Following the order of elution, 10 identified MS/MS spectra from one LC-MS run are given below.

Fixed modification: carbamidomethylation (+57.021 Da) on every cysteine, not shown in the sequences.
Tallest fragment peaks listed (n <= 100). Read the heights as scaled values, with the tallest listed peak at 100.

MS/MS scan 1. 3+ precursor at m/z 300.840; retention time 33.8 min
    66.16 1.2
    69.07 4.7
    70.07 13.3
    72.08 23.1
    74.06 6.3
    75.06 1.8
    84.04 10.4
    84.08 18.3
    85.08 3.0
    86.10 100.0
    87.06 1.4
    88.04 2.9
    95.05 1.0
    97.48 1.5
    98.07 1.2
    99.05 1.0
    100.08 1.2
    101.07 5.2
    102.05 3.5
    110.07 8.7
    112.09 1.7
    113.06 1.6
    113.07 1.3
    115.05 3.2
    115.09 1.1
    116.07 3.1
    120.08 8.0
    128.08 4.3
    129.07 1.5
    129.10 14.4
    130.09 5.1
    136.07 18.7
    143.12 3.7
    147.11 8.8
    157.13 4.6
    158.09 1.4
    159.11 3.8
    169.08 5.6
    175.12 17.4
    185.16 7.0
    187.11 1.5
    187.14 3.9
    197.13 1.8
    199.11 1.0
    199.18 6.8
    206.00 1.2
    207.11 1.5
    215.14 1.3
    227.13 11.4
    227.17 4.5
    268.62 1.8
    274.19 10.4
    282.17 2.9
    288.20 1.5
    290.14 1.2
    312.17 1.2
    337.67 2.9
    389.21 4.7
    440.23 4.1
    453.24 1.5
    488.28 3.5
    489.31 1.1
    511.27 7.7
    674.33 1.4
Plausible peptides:
1. LIYAQHR 99%
Bonds covered: 5 of 6
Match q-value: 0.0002
Taxon: Mus musculus
Precursor neutral mass: 899.498 Da
Assigned peaks:
  86.10 L/I immonium
  136.07 Y immonium
  175.12 y1
  84.04 Q-NH3 immonium
  110.07 H immonium
  511.27 y4
  199.18 a2
  101.07 Q immonium
  227.17 b2
  440.23 y3
  337.67 y5++
  112.09 R-NH3 immonium
  158.09 y1-NH3
  674.33 y5
  312.17 y2

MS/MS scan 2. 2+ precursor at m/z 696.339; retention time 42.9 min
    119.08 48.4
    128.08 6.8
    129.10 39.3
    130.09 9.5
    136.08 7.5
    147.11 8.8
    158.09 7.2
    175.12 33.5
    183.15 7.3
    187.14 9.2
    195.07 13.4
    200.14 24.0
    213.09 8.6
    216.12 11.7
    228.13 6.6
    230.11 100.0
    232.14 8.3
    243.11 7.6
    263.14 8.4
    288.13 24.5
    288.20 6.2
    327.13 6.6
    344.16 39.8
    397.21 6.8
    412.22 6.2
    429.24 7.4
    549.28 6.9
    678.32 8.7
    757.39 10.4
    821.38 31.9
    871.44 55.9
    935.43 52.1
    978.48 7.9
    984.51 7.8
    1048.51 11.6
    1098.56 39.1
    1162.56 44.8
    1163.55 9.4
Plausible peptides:
1. TQNINSNANM[+15.9949]LR 99%
Bonds covered: 6 of 11
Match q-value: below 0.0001
Taxon: Mus musculus
Precursor neutral mass: 1390.663 Da
Assigned peaks:
  230.11 b2
  871.44 y8-CH4SO
  935.43 y8
  1162.56 y10
  344.16 b3
  1098.56 y10-CH4SO
  175.12 y1
  200.14 internal NI-CO
  1048.51 y9
  757.39 y7-CH4SO
  213.09 b2-NH3
  984.51 y9-CH4SO
  243.11 internal QN
  158.09 y1-NH3
  549.28 y4
  228.13 internal NI
  327.13 b3-NH3
  288.20 y2

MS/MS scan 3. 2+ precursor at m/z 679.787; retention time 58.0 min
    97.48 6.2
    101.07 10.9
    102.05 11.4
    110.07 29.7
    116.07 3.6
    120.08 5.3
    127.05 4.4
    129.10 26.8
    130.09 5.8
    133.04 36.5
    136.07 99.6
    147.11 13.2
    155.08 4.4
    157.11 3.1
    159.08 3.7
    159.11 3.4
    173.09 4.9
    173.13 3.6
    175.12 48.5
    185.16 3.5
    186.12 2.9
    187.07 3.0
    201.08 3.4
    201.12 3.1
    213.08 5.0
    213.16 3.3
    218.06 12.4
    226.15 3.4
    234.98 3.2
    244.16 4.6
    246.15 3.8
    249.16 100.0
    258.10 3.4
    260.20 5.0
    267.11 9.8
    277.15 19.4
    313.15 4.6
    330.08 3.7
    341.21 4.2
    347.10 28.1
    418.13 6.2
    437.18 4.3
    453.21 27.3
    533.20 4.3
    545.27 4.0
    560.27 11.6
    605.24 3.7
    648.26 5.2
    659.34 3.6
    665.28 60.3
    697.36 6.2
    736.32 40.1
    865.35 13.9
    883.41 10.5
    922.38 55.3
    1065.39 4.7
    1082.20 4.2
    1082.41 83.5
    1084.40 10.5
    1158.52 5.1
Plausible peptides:
1. YICGEAPDYDR 99%
Bonds covered: 7 of 10
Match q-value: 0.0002
Taxon: Mus musculus
Precursor neutral mass: 1357.559 Da
Assigned peaks:
  249.16 a2
  136.07 Y immonium
  1082.41 y9
  665.28 y5
  922.38 y8
  175.12 y1
  736.32 y6
  133.04 C(cam) immonium
  347.10 internal CGE
  453.21 y3
  277.15 b2
  865.35 y7
  218.06 internal CG
  102.05 E immonium
  418.13 internal CGEA
  648.26 y5-NH3
  213.08 internal PD
  173.09 internal EA-CO
  1065.39 y9-NH3
  437.18 b3
  533.20 y9-NH3++
  605.24 b5-H2O
  159.08 internal GE-CO
  201.08 internal EA
  258.10 internal GEA
  157.11 y1-H2O
  187.07 internal GE

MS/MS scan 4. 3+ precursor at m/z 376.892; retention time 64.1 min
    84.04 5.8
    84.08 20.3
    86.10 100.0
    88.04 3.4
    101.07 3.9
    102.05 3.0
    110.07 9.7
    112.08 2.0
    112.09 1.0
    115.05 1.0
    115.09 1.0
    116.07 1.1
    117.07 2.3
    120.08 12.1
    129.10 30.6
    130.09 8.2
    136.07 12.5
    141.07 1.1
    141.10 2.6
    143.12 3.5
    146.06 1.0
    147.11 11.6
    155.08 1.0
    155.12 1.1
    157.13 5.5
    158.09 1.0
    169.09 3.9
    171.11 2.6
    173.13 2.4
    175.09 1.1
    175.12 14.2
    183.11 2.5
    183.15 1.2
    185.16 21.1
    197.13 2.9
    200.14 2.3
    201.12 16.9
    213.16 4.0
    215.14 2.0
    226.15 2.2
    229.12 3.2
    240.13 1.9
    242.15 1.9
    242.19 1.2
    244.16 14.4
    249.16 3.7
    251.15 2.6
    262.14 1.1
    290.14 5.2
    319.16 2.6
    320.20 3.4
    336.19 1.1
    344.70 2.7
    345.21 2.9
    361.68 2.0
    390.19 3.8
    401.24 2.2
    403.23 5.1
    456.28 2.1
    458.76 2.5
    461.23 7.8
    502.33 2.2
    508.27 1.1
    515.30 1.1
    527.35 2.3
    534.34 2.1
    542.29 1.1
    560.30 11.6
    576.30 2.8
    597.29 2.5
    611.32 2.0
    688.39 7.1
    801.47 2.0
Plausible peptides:
1. VIDIKVAAGDK 99%
Bonds covered: 10 of 10
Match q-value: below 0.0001
Precursor neutral mass: 1127.654 Da
Assigned peaks:
  86.10 L/I immonium
  129.10 y1-H2O
  185.16 a2
  84.08 K-NH3 immonium
  201.12 internal ID-CO
  147.11 y1
  560.30 y6
  130.09 y1-NH3
  461.23 y5
  688.39 y7
  213.16 b2
  390.19 y4
  143.12 internal VA-CO
  88.04 D immonium
  229.12 internal ID
  344.70 y7++
  319.16 y3
  171.11 internal VA
  458.76 y9++
  401.24 y8++
  456.28 internal DIKV
  801.47 y8
  242.15 internal VAA
  242.19 internal IK
  336.19 y7-NH3++
  542.29 y6-H2O
  262.14 y2
  515.30 y10++

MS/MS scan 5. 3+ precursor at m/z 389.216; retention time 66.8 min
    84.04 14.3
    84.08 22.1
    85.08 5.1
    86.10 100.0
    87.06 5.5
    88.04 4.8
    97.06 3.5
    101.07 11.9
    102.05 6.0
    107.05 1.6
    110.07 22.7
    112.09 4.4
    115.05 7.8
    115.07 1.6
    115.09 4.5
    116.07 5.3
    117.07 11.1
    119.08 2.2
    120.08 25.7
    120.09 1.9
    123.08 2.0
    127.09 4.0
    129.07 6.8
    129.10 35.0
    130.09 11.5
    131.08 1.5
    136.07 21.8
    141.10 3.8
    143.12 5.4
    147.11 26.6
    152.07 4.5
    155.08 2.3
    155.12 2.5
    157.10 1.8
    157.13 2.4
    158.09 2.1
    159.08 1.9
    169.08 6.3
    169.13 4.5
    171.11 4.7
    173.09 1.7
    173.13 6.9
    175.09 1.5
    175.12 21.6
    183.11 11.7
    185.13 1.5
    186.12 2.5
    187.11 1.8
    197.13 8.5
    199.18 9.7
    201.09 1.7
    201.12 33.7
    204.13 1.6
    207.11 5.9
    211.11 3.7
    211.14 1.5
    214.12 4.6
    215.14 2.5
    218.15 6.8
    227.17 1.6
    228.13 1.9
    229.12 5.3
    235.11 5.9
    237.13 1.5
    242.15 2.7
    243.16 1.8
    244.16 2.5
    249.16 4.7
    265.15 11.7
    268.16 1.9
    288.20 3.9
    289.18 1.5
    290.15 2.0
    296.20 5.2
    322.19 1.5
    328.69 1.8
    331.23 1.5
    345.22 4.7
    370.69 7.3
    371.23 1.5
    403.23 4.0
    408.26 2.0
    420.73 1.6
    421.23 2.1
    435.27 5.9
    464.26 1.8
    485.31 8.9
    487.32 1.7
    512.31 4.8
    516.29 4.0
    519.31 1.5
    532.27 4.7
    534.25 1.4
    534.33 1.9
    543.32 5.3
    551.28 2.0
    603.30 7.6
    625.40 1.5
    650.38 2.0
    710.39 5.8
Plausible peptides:
1. QIALHAELDR 99%
Bonds covered: 7 of 9
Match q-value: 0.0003
Taxon: Mus musculus
Precursor neutral mass: 1164.626 Da
Assigned peaks:
  86.10 L/I immonium
  110.07 H immonium
  175.12 y1
  84.04 E-H2O immonium
  101.07 a1
  603.30 y5
  370.69 y6++
  102.05 E immonium
  435.27 internal IALH
  88.04 D immonium
  532.27 y4
  112.09 R-NH3 immonium
  403.23 y3
  242.15 b2
  158.09 y1-NH3
  408.26 b4-H2O
  290.15 y2
  322.19 internal ALH

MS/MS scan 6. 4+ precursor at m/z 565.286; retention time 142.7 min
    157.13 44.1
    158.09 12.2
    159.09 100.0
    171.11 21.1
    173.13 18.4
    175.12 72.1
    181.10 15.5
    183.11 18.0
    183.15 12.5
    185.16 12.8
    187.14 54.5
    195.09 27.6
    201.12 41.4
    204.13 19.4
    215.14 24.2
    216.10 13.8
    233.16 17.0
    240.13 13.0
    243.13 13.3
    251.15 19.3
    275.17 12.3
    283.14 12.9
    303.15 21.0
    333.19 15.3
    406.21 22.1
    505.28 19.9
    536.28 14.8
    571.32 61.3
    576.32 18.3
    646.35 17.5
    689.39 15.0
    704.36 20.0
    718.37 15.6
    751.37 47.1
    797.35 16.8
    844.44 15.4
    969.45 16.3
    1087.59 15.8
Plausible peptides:
1. HLLGDTNYAWPTAEIAVMGAK 90%
Bonds covered: 9 of 20
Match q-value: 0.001
Taxon: Mus musculus
Precursor neutral mass: 2257.115 Da
Assigned peaks:
  159.09 W immonium
  751.37 b7
  201.12 y2-NH3
  406.21 y4
  505.28 y5
  251.15 b2
  576.32 y6
  1087.59 y11
  689.39 y7
  536.28 b5
  275.17 y3

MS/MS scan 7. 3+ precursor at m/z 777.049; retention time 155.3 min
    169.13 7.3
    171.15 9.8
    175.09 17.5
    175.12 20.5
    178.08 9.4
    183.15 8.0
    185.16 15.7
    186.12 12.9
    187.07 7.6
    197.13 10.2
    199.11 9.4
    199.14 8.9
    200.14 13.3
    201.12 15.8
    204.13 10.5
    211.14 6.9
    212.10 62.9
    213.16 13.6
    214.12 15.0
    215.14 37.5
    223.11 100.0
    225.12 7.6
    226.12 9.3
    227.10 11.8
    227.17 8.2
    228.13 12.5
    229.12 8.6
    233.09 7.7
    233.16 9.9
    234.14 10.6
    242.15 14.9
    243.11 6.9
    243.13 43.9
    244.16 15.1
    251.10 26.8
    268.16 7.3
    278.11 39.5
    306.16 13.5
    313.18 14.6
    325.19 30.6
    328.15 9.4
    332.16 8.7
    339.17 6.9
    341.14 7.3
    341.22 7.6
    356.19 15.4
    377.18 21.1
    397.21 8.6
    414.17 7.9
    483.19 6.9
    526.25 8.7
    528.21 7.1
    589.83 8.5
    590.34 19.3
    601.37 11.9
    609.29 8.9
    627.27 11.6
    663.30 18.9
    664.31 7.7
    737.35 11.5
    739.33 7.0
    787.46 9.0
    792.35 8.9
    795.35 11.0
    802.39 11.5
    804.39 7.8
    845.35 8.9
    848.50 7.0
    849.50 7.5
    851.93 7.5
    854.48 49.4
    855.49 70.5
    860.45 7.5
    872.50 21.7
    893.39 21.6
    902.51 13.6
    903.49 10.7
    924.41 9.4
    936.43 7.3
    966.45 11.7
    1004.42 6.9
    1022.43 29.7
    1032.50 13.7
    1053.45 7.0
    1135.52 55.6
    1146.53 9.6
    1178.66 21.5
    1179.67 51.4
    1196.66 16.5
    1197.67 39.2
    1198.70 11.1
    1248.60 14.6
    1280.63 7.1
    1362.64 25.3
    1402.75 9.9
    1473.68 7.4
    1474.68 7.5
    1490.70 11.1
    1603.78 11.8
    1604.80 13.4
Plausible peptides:
1. SYYNVVLQNILETEHEYSK 99%
Bonds covered: 16 of 18
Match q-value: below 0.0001
Taxon: Mus musculus
Precursor neutral mass: 2328.125 Da
Assigned peaks:
  223.11 a2
  1135.52 y9
  1022.43 y8
  251.10 b2
  1362.64 y11
  893.39 y7
  377.18 internal YNV
  663.30 y5
  313.18 internal NVV
  1248.60 y10
  1604.80 y13 iso1
  1603.78 y13
  627.27 b5
  737.35 y12-NH3++
  802.39 y13++
  1490.70 y12
  234.14 y2
  199.11 y3++
  792.35 y6
  332.16 y5++
  526.25 y4
  397.21 y3
  414.17 b3
  233.09 b2-H2O
  341.22 internal VLQ
  851.93 y14++
  1474.68 y12-NH3 iso1
  1473.68 y12-NH3
  528.21 b4
  1004.42 y8-H2O

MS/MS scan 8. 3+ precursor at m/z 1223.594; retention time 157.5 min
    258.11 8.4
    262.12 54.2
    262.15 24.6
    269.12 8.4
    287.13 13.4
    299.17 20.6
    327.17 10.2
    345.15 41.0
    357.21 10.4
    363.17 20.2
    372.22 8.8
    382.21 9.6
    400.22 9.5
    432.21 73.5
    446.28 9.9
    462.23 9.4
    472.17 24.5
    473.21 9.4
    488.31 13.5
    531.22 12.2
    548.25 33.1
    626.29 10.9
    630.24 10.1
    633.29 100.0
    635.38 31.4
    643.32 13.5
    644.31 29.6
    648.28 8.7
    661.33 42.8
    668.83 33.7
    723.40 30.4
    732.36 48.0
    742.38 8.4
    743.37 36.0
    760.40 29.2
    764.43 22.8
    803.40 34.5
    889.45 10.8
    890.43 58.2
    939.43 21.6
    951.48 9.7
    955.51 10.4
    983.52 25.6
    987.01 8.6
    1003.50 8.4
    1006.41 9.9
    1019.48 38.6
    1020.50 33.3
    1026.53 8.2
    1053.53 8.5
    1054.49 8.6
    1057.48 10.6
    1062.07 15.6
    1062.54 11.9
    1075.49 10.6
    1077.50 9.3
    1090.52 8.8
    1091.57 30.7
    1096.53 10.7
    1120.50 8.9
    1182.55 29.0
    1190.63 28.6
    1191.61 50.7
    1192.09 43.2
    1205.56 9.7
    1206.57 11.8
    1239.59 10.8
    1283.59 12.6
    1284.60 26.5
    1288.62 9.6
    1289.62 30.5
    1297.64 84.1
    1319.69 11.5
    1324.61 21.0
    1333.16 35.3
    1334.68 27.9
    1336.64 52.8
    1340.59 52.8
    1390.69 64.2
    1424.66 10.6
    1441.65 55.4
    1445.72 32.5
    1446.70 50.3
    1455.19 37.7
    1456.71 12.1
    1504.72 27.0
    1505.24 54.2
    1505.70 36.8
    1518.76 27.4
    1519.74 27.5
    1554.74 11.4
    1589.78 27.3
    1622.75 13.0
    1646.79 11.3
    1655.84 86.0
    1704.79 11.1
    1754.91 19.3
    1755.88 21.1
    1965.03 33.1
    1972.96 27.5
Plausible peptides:
1. NFTQGLVEDAPDGSDASPLVHQAEVAQQEFLEVK 99%
Bonds covered: 22 of 33
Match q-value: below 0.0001
Taxon: Mus musculus
Precursor neutral mass: 3667.760 Da
Assigned peaks:
  1655.84 y14
  1297.64 y24++
  1390.69 y26++
  1505.24 y28++ iso1
  262.12 b2
  1191.61 y22++
  1446.70 y27-NH3++
  661.33 b6
  345.15 b3-H2O
  1455.19 y27++
  743.37 b7-NH3
  1333.16 y25++
  1965.03 y17
  548.25 b5
  635.38 y5
  1091.57 y9
  1289.62 b25++
  644.31 b6-NH3
  760.40 b7
  1190.63 y10
  1518.76 y13
  1589.78 y30++
  1504.72 y28++
  472.17 internal PDGSD
  764.43 y6
  299.17 internal QGL
  363.17 b3
  1754.91 y15
  1062.07 y19++
  488.31 y4
  643.32 b6-H2O
  287.13 internal TQG
  531.22 b5-NH3
  1319.69 y11
  889.45 b8
  1057.48 b10-H2O
  1075.49 b10
  357.21 y3-H2O
  1288.62 y24-H2O++
  400.22 internal TQGL
  473.21 b4-H2O
  1053.53 y19-NH3++
  269.12 internal TQG-H2O
  742.38 b7-H2O
  1003.50 y8-NH3
  258.11 internal QE
  1026.53 y18++

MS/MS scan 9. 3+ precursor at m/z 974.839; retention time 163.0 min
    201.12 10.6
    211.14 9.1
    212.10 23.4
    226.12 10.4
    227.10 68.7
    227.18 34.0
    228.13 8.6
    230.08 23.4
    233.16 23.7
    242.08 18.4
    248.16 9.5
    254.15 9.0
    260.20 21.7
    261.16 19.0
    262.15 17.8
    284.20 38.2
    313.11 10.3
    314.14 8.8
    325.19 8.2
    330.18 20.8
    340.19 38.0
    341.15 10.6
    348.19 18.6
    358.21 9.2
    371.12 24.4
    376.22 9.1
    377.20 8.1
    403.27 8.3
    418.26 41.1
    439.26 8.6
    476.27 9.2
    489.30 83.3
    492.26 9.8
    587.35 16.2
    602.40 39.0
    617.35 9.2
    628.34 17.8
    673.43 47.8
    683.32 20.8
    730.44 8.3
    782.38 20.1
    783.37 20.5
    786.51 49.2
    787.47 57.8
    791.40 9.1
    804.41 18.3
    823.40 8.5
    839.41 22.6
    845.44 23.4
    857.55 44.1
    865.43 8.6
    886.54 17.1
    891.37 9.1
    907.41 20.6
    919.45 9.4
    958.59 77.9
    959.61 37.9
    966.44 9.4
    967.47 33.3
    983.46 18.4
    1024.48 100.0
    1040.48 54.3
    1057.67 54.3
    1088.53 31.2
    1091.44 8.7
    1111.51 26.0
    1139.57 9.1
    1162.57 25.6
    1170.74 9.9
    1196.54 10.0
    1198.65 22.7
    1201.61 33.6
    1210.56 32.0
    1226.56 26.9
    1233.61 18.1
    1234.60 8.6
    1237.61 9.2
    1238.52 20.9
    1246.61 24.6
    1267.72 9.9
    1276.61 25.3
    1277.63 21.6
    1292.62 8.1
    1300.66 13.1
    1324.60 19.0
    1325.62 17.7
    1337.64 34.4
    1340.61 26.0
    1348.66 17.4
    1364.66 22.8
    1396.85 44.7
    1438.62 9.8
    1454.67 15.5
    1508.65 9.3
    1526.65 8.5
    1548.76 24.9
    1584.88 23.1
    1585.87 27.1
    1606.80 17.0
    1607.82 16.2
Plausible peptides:
1. AVFDANNKDILLMLSDM[+15.9949]DINAIAGTLK 85%
Bonds covered: 9 of 26
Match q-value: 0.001
Taxon: Mus musculus
Precursor neutral mass: 2921.495 Da
Assigned peaks:
  489.30 y5
  787.47 y8
  673.43 y7
  418.26 y4
  1201.61 b11
  1088.53 b10
  1364.66 y13
  260.20 y2
  1277.63 y12
  201.12 y4-NH3++

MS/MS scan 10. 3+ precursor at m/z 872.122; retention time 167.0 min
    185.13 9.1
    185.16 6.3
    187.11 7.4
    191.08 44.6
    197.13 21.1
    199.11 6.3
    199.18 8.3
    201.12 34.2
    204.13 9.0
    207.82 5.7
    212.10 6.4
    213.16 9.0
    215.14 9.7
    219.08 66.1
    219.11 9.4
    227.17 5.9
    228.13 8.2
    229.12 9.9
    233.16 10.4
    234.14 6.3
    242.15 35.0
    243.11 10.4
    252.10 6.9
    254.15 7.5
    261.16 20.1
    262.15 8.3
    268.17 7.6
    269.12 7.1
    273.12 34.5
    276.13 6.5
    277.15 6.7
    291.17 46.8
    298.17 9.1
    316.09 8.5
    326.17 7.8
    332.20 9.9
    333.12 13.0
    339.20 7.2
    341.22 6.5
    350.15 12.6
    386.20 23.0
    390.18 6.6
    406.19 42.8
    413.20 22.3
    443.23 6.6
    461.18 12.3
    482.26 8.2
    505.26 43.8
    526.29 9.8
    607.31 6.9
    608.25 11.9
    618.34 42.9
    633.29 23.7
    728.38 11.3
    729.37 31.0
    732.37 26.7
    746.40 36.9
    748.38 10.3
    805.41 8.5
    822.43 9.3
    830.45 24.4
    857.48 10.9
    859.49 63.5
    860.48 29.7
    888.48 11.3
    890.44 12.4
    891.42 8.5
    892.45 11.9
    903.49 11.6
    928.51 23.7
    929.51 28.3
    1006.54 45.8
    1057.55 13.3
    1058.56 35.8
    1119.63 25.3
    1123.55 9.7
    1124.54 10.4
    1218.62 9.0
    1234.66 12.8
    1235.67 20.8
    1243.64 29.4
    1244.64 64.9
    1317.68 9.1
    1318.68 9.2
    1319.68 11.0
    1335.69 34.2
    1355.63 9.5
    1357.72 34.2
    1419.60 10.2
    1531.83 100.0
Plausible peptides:
1. M[+15.9949]ANQFALYKPVTDLFLQLVDSGK 99%
Bonds covered: 17 of 22
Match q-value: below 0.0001
Taxon: Mus musculus
Precursor neutral mass: 2613.344 Da
Assigned peaks:
  1531.83 y14
  219.08 b2
  859.49 y8
  291.17 y3
  1006.54 y9
  191.08 a2
  505.26 y5
  618.34 y6
  406.19 y4
  746.40 y7
  242.15 internal LQ
  201.12 internal VT
  1335.69 y12
  729.37 y7-NH3
  1119.63 y10
  830.45 y15++
  413.20 internal PVTD
  197.13 internal PV
  261.16 internal LF
  333.12 b3
  1234.66 y11
  461.18 b4
  608.25 b5
  903.49 y16-NH3++
  728.38 y7-H2O
  1319.68 y12-NH3 iso1
  233.16 internal LF-CO
  243.11 internal NQ
  332.20 internal FAL
  229.12 internal DL
  526.29 internal PVTDL
  219.11 internal FA
  1318.68 y12-NH3
  185.13 internal AL
  298.17 internal PVT
  204.13 y2
  213.16 internal LV
  316.09 b3-NH3
  187.11 y2-NH3
  269.12 b3-CH4SO
  277.15 internal LY
  390.18 internal NQF
  276.13 internal QF
  185.16 internal LV-CO

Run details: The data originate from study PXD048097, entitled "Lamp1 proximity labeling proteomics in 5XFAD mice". Species: Mus musculus. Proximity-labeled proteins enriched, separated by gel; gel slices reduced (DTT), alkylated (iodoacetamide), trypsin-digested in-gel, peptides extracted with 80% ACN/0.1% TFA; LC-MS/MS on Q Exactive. Sample details: treatment: proximity labeling with Lamp1 bait. Digested with trypsin. MS instrument: Q Exactive | fragmentation: HCD.